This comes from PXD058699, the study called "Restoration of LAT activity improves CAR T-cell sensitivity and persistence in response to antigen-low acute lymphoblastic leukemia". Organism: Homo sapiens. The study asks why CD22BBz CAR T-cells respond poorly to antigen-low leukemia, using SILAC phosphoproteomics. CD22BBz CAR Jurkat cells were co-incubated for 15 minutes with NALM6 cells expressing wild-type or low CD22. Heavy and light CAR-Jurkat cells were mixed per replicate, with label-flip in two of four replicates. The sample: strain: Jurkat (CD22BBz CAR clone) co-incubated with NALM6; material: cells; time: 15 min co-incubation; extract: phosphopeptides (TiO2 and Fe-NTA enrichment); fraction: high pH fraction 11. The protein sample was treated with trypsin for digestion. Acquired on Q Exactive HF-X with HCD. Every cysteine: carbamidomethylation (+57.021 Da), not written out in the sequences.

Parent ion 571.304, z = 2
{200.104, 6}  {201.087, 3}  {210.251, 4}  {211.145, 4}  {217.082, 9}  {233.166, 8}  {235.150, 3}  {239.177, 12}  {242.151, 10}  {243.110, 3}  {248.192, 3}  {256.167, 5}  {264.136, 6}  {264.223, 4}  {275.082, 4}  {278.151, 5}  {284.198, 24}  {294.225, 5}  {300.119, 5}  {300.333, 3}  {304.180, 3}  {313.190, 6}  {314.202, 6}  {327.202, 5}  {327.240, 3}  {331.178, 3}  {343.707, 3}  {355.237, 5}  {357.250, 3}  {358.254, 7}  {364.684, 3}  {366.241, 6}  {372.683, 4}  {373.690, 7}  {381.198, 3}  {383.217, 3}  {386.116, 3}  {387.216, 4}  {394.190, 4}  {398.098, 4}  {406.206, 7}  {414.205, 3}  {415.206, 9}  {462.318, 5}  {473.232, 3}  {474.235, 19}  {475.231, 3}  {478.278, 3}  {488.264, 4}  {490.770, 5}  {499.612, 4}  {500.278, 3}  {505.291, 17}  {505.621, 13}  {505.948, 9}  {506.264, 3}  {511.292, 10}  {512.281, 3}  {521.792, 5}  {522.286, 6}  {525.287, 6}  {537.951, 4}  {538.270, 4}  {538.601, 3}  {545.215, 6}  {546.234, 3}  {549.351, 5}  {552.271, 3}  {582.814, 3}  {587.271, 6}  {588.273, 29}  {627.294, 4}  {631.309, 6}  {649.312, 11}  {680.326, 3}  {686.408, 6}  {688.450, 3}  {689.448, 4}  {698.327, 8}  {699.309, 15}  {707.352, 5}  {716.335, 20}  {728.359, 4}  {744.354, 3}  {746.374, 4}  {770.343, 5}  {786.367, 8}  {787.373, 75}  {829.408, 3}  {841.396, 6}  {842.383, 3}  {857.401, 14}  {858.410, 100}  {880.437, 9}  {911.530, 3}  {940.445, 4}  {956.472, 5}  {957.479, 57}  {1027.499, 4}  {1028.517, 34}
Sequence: IAVAAQNCYK(+4.03) (very high)
Molecular formula: C49H76[2H]4N14O15S | Calculated mass: 1140.5899 Da | Share of listed intensity explained: 51% | Backbone bonds with an ion: 8 of 9 | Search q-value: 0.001 | Observed mass: 1140.593 Da
Assigned peaks:
200.104,internal-AQ
242.151,internal-AVA
243.110,internal-QN
275.082,internal-NC
284.198,b3
313.190,internal-AVAA
314.202,y2
327.240,a4
355.237,b4
394.190,y6^2
474.235,y3
588.273,y4
699.309,y5-17
716.335,y5
770.343,y6-17
787.373,y6
858.410,y7
940.445,y8-17
957.479,y8
1028.517,y9